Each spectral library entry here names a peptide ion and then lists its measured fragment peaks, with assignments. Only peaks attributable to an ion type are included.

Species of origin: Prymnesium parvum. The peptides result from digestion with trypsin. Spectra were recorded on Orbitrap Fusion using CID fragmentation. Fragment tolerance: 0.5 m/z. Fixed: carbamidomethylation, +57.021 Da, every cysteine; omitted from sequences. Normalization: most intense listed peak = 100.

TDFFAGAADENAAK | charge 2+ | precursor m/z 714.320
364.2 17 b3
403.2 4 y4
493.2 3 b4-H2O
511.2 17 b4
532.3 14 y5
554.3 5 a5
564.2 15 b5-H2O
582.3 44 b5
606.3 15 y12(2+)
621.3 8 b6-H2O
639.3 13 b6
647.3 36 y6
648.4 5 y6 13C
692.4 23 b7-H2O
701.3 3 y7-NH3
705.4 43 precursor-H2O(2+)
718.3 14 y7
763.4 14 b8-H2O
781.4 15 b8
789.4 16 y8
846.4 100 y9
878.4 18 b9-H2O
896.4 4 b9
917.5 55 y10
1047.6 4 y11-NH3
1064.6 23 y11
1210.5 4 b12
1211.6 6 y12
1281.5 7 b13
Reliability: 99%